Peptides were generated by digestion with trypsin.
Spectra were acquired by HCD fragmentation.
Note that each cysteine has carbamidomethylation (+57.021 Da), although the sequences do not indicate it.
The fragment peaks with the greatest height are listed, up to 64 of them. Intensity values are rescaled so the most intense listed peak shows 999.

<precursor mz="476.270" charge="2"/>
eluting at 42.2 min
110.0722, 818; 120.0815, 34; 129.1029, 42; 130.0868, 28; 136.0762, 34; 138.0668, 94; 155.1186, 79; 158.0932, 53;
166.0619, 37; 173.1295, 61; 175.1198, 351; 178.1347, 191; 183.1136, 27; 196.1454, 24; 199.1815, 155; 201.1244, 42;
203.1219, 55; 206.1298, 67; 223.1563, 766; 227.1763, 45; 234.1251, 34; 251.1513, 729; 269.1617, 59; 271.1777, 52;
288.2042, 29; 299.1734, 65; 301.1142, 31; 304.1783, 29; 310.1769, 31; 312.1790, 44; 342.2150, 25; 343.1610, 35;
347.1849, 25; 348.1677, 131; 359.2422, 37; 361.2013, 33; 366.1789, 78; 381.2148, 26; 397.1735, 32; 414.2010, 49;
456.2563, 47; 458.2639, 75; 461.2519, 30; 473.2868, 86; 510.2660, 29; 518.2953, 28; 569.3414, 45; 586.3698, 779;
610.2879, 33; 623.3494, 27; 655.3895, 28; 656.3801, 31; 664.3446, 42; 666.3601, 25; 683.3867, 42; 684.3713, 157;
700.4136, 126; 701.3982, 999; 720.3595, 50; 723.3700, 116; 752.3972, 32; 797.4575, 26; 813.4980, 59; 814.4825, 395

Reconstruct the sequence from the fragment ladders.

Precursor: m/z 476.270; charge: 2+; neutral mass: 950.525 Da.

From a start of water plus a proton (19.018), the y ions read from the C-terminal end:
y1 175.1198: +156.1020 = R
y2 288.2042: +113.0844 = L/I
y3 359.2422: +71.0380 = A
y4 473.2868: +114.0446 = N
y5 586.3698: +113.0830 = L/I
y6 701.3982: +115.0284 = tentatively D
y7 814.4825: +113.0843 = L/I
Last y ion to whole peptide (MH+): 137.05 = H

With a proton (1.007) as the starting point, the b ladder from the N-terminus reads:
b2 251.1513: +250.1440 = a gap (could be H + L/I, in either order)
b3 366.1789: +115.0276 = tentatively D
b ion 664.3446: +298.1657 = unidentified residues
Spacing between the final b ion and MH+ minus water: 269.18 = a gap (could be L/I + R, in either order)

These singly charged ions give only part of the sequence: HL[gap 115.0276]LNALR. L stands for leucine or isoleucine, which have the same mass.

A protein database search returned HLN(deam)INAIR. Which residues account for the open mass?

- N(deam): calculated 115.027, observed 115.0276
The whole peptide comes to 950.530 Da, against 950.525 measured.

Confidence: 90%
Peak labels: y6 at 701.3982, immonium H at 110.0722, y5 at 586.3698, a2 at 223.1563, b2 at 251.1513, y7 at 814.4825, y1 at 175.1198, y6-NH3 at 684.3713, b3-H2O at 348.1677, y4 at 473.2868, b3 at 366.1789, int(INA) at 299.1734, y1-NH3 at 158.0932, y2-NH3 at 271.1777, int(N(deam)INA) at 414.2010, y4-NH3 at 456.2563, y5-NH3 at 569.3414, b6 at 664.3446, y3 at 359.2422, int(N(deam)IN) at 343.1610, b4-H2O at 461.2519, y2 at 288.2042, y7-NH3 at 797.4575, y3-NH3 at 342.2150